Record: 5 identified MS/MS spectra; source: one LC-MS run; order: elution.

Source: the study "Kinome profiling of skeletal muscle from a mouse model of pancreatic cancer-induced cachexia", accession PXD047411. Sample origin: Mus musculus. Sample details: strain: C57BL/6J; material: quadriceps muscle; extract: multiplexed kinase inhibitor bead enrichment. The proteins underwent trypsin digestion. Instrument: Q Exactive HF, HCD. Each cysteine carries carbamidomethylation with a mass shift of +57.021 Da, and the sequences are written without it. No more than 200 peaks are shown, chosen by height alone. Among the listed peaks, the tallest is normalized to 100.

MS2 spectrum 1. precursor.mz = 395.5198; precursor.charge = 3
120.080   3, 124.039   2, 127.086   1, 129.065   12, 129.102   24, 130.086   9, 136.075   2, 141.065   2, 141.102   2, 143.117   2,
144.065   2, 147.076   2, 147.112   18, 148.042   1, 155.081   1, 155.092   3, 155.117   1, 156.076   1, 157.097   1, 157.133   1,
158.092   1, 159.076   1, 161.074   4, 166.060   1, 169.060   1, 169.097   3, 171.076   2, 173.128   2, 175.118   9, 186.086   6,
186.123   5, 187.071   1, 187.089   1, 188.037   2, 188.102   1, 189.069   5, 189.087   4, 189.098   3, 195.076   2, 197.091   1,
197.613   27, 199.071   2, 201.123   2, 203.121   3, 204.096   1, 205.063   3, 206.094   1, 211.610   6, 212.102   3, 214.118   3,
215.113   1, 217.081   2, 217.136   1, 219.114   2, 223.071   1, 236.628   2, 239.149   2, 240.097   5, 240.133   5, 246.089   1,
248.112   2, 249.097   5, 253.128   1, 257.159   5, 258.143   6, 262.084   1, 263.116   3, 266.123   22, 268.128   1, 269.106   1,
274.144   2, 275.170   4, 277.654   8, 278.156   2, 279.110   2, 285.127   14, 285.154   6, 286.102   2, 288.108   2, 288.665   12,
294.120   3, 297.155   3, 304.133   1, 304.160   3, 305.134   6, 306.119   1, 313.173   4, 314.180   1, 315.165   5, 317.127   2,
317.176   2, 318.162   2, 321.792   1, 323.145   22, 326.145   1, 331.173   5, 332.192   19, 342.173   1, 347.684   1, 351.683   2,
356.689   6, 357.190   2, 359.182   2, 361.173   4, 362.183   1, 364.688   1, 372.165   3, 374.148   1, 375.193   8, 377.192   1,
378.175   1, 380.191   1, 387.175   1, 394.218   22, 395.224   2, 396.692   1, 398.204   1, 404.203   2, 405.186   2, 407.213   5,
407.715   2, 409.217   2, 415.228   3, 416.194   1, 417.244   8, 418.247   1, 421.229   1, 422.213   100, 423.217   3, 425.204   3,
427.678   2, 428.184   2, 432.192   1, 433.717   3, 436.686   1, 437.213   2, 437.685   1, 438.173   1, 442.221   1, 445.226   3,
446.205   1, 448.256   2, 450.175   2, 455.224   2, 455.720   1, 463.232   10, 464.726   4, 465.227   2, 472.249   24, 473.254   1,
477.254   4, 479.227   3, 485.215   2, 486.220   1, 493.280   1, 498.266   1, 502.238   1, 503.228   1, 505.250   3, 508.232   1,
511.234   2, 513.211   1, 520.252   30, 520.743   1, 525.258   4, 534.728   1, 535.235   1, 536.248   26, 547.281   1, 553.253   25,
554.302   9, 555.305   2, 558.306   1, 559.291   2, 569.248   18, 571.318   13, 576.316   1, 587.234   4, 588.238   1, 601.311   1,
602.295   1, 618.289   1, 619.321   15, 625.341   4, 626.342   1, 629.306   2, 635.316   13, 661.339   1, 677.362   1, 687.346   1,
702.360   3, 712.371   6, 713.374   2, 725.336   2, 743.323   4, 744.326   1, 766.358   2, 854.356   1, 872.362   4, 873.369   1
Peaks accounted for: 158.092 [y(1)-NH3], 175.118 [y(1)], 186.123 [a(2)], 197.091 [b(2)-NH3], 214.118 [b(2)], 217.081 [y(3)-NH3++], 294.120 [y(4)++], 359.182 [b(7)-H2O++], 372.165 [y(6)++], 425.204 [b(4)-NH3], 427.678 [y(7)-H2O++], 428.184 [y(7)-H2O++ iso1], 436.686 [y(7)++], 450.175 [y(3)], 534.728 [y(9)-NH3++], 587.234 [y(4)], 588.238 [y(4) iso1], 743.323 [y(6)], 744.326 [y(6) iso1], 854.356 [y(7)-H2O], 872.362 [y(7)], 873.369 [y(7) iso1]
Suggested sequence: VNVEGVHCDR (good, 90%)
Modified residues: only the fixed ones
Monoisotopic mass: 1183.5404 Da
Backbone bonds with an ion: 6 of 9
Measured neutral mass: 1183.538 Da
Order not shown by the fragments: V1-N2, G5-V6, C8-D9
Probable second peptide in the scan: EQDTSAHLER/3 at m/z 395.85, with 304.160 [y(2)], 417.244 [y(3)], 554.302 [y(4)], 625.341 [y(5)], 712.371 [y(6)]

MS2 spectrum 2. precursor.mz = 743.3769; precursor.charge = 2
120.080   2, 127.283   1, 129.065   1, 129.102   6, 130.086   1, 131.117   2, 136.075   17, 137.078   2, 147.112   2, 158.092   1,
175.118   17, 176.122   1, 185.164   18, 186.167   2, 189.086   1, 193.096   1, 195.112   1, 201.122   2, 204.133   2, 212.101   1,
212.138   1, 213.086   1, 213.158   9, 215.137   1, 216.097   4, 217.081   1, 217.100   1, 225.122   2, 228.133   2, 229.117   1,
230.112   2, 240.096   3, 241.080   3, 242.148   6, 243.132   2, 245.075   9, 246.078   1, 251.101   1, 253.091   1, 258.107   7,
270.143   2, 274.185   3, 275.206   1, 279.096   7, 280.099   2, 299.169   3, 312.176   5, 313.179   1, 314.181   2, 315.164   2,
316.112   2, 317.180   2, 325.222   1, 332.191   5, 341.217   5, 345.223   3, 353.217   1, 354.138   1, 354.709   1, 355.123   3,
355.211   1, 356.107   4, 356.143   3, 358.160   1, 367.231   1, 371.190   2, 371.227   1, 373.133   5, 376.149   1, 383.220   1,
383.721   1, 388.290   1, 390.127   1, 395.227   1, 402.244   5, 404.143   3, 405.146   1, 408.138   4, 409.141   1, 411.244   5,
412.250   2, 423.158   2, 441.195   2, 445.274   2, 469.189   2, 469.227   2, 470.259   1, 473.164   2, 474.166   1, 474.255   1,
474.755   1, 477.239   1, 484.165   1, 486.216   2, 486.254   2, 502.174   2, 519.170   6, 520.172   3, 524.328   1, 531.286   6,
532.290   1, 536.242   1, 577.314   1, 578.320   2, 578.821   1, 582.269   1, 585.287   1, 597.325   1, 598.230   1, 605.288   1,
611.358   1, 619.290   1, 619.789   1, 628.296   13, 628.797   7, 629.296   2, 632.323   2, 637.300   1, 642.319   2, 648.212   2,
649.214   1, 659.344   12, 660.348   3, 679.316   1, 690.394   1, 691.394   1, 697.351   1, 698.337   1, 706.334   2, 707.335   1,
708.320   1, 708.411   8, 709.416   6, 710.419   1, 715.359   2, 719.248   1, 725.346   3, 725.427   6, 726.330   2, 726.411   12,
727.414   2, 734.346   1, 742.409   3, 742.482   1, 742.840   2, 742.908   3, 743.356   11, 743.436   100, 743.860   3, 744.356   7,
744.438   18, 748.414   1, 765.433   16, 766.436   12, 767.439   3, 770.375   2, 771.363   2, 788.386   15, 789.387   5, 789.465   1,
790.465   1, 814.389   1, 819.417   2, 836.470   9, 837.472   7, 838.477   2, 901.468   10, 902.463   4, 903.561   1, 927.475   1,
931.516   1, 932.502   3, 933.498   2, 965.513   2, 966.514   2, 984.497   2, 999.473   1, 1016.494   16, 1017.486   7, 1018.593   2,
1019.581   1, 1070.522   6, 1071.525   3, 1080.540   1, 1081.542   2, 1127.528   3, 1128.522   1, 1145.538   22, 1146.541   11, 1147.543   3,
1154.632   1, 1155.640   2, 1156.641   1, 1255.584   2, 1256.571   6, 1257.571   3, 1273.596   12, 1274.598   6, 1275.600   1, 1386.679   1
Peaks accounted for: 158.092 [y(1)-NH3], 175.118 [y(1)], 176.122 [y(1) iso1], 185.164 [a(2)], 186.167 [a(2) iso1], 201.122 [int(DL-CO)], 213.158 [b(2)], 215.137 [int(LE-CO)], 217.081 [int(ED-CO)], 225.122 [int(LE-H2O)], 228.133 [int(QV)], 229.117 [int(DL)], 230.112 [int(QE-CO)], 240.096 [int(QE-H2O)], 242.148 [int(LQ)], 243.132 [int(LE)], 245.075 [int(ED)], 246.078 [int(ED) iso1], 258.107 [int(QE)], 274.185 [y(2)], 341.217 [b(3)], 355.123 [int(QED-H2O)], 358.160 [int(EDL)], 371.190 [int(LQE)], 373.133 [int(QED)], 402.244 [y(3)], 470.259 [b(4)], 486.216 [int(LQED)], 531.286 [y(4)], 532.290 [y(4) iso1], 585.287 [b(5)], 628.296 [y(10)-H2O++], 628.797 [y(10)-H2O++ iso1], 629.296 [y(10)-H2O++ iso2], 637.300 [y(10)++], 642.319 [y(5)-NH3], 659.344 [y(5)], 660.348 [y(5) iso1], 770.375 [y(6)-H2O], 771.363 [y(6)-NH3], 788.386 [y(6)], 789.387 [y(6) iso1], 901.468 [y(7)], 999.473 [y(8)-NH3], 1016.494 [y(8)], 1127.528 [y(9)-H2O], 1128.522 [y(9)-H2O iso1], 1145.538 [y(9)], 1146.541 [y(9) iso1], 1147.543 [y(9) iso2], 1255.584 [y(10)-H2O], 1256.571 [y(10)-NH3], 1257.571 [y(10)-NH3 iso1], 1273.596 [y(10)], 1274.598 [y(10) iso1], 1275.600 [y(10) iso2], 1386.679 [y(11)]
Suggested sequence: VLQEDLEQEQVR (firm, 99%)
Modified residues: none
Monoisotopic mass: 1484.7471 Da
Backbone bonds with an ion: 11 of 11
Measured neutral mass: 1484.739 Da
Order not shown by the fragments: none

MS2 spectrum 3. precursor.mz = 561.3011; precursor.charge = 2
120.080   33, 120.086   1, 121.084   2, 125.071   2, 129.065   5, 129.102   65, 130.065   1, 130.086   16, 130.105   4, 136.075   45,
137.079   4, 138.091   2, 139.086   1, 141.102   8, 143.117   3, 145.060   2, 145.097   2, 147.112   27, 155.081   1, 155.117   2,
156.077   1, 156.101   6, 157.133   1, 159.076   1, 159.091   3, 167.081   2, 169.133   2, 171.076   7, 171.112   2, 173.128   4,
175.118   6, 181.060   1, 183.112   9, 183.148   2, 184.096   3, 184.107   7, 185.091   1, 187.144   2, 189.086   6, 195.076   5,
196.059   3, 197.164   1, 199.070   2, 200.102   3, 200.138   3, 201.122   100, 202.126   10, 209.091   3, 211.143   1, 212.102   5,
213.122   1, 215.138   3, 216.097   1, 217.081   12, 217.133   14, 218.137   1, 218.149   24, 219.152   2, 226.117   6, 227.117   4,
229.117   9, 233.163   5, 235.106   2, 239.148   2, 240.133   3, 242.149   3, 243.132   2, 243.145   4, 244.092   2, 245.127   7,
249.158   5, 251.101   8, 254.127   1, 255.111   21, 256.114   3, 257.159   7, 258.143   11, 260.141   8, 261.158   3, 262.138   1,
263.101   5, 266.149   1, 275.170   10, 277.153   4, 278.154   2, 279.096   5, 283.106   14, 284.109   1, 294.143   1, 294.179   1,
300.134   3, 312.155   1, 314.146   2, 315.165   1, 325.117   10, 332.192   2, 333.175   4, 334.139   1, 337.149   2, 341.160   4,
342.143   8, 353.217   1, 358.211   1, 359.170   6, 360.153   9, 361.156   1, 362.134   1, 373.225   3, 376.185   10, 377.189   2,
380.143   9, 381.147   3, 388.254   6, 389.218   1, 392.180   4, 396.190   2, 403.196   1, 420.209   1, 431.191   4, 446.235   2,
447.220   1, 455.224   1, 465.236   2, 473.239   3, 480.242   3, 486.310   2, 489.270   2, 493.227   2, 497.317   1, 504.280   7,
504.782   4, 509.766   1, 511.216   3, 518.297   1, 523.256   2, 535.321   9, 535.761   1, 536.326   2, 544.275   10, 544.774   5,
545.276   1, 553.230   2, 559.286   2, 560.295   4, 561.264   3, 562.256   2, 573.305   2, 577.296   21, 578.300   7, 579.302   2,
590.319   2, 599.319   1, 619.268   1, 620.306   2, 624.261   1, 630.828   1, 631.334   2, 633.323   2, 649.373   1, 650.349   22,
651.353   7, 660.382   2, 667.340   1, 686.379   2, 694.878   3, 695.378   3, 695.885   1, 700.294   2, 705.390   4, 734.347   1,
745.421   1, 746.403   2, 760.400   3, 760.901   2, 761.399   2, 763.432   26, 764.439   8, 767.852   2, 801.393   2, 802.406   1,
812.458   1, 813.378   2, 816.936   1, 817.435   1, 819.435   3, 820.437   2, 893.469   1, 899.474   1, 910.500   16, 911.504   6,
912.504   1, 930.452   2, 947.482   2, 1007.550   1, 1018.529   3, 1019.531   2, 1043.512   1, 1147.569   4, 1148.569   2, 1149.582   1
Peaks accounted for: 120.080 [imm(F)], 121.084 [imm(F) iso1], 129.102 [y(1)-H2O], 130.086 [y(1)-NH3], 130.105 [y(1)-H2O iso1], 147.112 [y(1)], 184.107 [a(2)], 195.076 [b(2)-NH3], 212.102 [b(2)], 257.159 [y(2)-H2O], 258.143 [y(2)-NH3], 275.170 [y(2)], 341.160 [b(3)-H2O], 342.143 [b(3)-NH3], 358.211 [int(PFL)], 359.170 [b(3)], 376.185 [int(FLD)], 377.189 [int(FLD) iso1], 388.254 [y(3)], 389.218 [int(FLQ)], 455.224 [b(4)-NH3], 473.239 [int(PFLD)], 489.270 [int(LDFL)], 504.280 [y(8)++], 504.782 [y(8)++ iso1], 518.297 [y(4)-NH3], 523.256 [int(FLDF)], 535.321 [y(4)], 536.326 [y(4) iso1], 620.306 [int(PFLDF)], 633.323 [y(5)-NH3], 650.349 [y(5)], 651.353 [y(5) iso1], 734.347 [b(6)], 745.421 [y(6)-H2O], 746.403 [y(6)-NH3], 763.432 [y(6)], 764.439 [y(6) iso1], 893.469 [y(7)-NH3], 910.500 [y(7)], 911.504 [y(7) iso1], 912.504 [y(7) iso2], 1007.550 [y(8)]
Suggested sequence: NPFLDFLQK (firm, 99%)
Modified residues: none
Monoisotopic mass: 1120.5917 Da
Backbone bonds with an ion: 8 of 8
Measured neutral mass: 1120.588 Da
Order not shown by the fragments: none

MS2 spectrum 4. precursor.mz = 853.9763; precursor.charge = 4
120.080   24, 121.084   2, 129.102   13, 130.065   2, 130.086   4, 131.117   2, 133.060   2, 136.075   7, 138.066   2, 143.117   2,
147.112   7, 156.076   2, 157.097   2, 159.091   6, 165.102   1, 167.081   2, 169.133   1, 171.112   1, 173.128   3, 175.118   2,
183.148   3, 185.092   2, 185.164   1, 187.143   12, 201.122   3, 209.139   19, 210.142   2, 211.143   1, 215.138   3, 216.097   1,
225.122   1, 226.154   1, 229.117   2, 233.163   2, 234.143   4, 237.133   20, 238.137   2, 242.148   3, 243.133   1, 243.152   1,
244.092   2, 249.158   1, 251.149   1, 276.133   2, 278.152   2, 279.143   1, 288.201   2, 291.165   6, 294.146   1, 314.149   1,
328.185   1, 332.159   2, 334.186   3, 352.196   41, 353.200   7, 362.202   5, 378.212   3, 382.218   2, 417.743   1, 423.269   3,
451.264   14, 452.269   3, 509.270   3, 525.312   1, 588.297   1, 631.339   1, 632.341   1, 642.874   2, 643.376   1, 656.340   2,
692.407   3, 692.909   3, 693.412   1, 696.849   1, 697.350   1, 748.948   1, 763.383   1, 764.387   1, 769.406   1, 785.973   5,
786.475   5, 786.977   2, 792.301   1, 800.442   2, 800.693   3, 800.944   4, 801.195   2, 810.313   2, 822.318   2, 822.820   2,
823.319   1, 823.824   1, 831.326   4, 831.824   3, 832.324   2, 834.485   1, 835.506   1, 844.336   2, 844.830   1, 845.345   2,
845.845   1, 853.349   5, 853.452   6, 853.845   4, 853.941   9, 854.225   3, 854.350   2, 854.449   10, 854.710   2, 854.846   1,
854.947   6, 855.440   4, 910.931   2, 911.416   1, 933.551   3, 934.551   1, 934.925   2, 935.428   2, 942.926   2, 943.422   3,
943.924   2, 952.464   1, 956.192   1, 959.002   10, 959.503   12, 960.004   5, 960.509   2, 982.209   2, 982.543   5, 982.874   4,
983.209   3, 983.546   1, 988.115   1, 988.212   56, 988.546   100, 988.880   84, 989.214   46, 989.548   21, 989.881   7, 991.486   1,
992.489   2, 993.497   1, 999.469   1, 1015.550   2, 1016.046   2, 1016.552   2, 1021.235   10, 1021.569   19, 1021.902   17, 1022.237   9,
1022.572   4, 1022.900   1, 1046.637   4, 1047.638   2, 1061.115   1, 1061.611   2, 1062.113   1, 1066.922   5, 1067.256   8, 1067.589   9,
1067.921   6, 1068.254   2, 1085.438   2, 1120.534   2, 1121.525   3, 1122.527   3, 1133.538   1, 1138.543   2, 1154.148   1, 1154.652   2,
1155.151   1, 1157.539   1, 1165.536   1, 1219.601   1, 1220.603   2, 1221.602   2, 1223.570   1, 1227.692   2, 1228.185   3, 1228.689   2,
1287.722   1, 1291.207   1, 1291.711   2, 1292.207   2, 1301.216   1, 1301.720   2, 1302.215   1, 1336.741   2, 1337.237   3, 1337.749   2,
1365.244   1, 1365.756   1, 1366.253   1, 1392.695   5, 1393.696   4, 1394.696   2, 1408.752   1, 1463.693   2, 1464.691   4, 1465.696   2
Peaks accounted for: 120.080 [imm(F)], 121.084 [imm(F) iso1], 129.102 [y(1)-H2O], 130.086 [y(1)-NH3], 147.112 [y(1)], 159.091 [imm(W)], 183.148 [int(PI-CO)], 187.143 [a(2)], 209.139 [int(HV-CO)], 210.142 [int(HV-CO) iso1], 211.143 [int(PI)], 215.138 [b(2)], 216.097 [int(AGS)], 225.122 [int(IE-H2O)], 234.143 [y(2)], 237.133 [int(HV)], 238.137 [int(HV) iso1], 243.133 [int(IE)], 251.149 [int(IH)], 276.133 [int(FAG)], 291.165 [y(3)], 334.186 [b(3)-H2O], 352.196 [b(3)], 353.200 [b(3) iso1], 362.202 [y(4)], 382.218 [int(PAGR)], 423.269 [a(4)], 451.264 [b(4)], 452.269 [b(4) iso1], 509.270 [y(5)], 525.312 [int(PITGR)], 642.874 [b(12)++], 643.376 [b(12)++ iso1], 656.340 [y(6)], 692.407 [b(13)++], 692.909 [b(13)++ iso1], 693.412 [b(13)++ iso2], 696.849 [y(13)++], 697.350 [y(13)++ iso1], 748.948 [b(14)++], 800.442 [y(30)++++], 800.693 [y(30)++++ iso1], 800.944 [y(30)++++ iso2], 801.195 [y(30)++++ iso3], 959.002 [y(18)++], 959.503 [y(18)++ iso1], 960.004 [y(18)++ iso2], 960.509 [y(18)++ iso3], 988.212 [y(28)+++], 988.546 [y(28)+++ iso1], 988.880 [y(28)+++ iso2], 989.214 [y(28)+++ iso3], 1015.550 [y(19)++], 1016.046 [y(19)++ iso1], 1016.552 [y(19)++ iso2], 1021.235 [y(29)+++], 1021.569 [y(29)+++ iso1], 1021.902 [y(29)+++ iso2], 1022.237 [y(29)+++ iso3], 1066.922 [y(30)+++], 1067.256 [y(30)+++ iso1], 1067.589 [y(30)+++ iso2], 1067.921 [y(30)+++ iso3], 1291.207 [y(24)++], 1291.711 [y(24)++ iso1], 1292.207 [y(24)++ iso2], 1392.695 [y(13)], 1393.696 [y(13) iso1], 1394.696 [y(13) iso2]
Suggested sequence: TIHVPAGRPIELVIPITGRPPPTASWFFAGSK (good, 90%)
Modified residues: none
Monoisotopic mass: 3411.8820 Da
Backbone bonds with an ion: 14 of 31
Measured neutral mass: 3411.876 Da
Order not shown by the fragments: T1-I2, P5-R8, P9-L12, P15-R19, P20-W26

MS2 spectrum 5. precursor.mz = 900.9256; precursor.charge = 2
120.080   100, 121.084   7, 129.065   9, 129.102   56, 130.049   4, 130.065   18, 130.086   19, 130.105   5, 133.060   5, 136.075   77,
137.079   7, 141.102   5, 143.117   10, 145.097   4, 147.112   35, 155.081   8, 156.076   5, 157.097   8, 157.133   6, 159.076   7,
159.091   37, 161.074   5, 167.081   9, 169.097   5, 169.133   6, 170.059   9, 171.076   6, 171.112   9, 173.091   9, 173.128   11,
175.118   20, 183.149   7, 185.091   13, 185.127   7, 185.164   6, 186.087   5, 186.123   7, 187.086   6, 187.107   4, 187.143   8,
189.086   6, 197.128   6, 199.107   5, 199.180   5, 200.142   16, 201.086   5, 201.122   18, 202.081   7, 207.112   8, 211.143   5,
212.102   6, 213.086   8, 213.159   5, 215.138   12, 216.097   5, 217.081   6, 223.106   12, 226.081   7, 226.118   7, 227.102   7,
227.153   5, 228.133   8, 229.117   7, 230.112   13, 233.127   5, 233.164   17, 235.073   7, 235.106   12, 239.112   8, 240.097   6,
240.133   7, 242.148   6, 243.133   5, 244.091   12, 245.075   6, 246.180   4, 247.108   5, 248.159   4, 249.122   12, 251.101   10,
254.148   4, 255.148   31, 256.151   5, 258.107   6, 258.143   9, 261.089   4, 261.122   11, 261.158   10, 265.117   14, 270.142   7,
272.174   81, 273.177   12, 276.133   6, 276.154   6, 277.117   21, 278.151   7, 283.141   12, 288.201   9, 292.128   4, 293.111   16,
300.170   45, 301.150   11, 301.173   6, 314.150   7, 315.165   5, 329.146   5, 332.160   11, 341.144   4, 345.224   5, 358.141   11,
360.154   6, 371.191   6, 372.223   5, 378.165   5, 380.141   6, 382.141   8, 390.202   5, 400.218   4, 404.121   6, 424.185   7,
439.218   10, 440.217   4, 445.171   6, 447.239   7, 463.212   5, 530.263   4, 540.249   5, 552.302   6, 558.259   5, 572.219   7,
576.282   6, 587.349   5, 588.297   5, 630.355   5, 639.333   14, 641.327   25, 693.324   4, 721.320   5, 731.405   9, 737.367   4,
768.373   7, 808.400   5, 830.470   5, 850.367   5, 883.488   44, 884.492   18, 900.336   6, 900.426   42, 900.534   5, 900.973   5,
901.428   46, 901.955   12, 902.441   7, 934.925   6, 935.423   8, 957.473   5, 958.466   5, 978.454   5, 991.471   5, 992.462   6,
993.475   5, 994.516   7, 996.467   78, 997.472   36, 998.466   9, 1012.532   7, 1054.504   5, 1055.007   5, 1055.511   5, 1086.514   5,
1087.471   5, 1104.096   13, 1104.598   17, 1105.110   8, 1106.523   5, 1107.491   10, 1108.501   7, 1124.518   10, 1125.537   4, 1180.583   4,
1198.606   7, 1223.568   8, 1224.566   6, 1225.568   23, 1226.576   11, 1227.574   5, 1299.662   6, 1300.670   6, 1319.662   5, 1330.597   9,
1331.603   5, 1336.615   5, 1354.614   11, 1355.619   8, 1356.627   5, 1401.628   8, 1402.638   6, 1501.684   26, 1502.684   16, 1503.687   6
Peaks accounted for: 120.080 [imm(F)], 121.084 [imm(F) iso1], 129.102 [y(1)-H2O], 130.086 [y(1)-NH3], 136.075 [imm(Y)], 137.079 [imm(Y) iso1], 147.112 [y(1)], 159.091 [imm(W)], 173.128 [int(SL-CO)], 189.086 [int(ES-CO)], 201.122 [int(SL)], 212.102 [int(TQ-H2O)], 217.081 [int(ES)], 226.118 [int(QP)], 230.112 [int(TQ)], 233.164 [int(LF-CO)], 249.122 [int(FE-CO)], 258.143 [y(2)-H2O], 261.089 [int(ME)], 261.158 [int(LF)], 265.117 [int(YE-CO)], 272.174 [a(2)], 273.177 [a(2) iso1], 276.154 [y(2)], 277.117 [int(FE)], 293.111 [int(YE)], 300.170 [b(2)], 301.173 [b(2) iso1], 358.141 [int(PME)], 360.154 [int(FET-H2O)], 378.165 [int(FET)], 390.202 [int(LFE)], 439.218 [y(3)], 440.217 [y(3) iso1], 445.171 [int(PMES)], 447.239 [b(3)], 552.302 [y(4)], 558.259 [int(PMESL)], 576.282 [b(4)], 639.333 [y(5)], 721.320 [int(PMESLY)], 768.373 [y(6)], 978.454 [y(8)-H2O], 996.467 [y(8)], 997.472 [y(8) iso1], 998.466 [y(8) iso2], 1106.523 [y(9)-H2O], 1107.491 [y(9)-NH3], 1108.501 [y(9)-NH3 iso1], 1124.518 [y(9)], 1225.568 [y(10)], 1226.576 [y(10) iso1], 1227.574 [y(10) iso2], 1336.615 [y(11)-H2O], 1354.614 [y(11)], 1355.619 [y(11) iso1], 1356.627 [y(11) iso2], 1501.684 [y(12)], 1502.684 [y(12) iso1], 1503.687 [y(12) iso2]
Suggested sequence: WLFETQPMESLYEK (firm, 99%)
Modified residues: none
Monoisotopic mass: 1799.8440 Da
Backbone bonds with an ion: 11 of 13
Measured neutral mass: 1799.837 Da
Order not shown by the fragments: W1-L2, P7-M8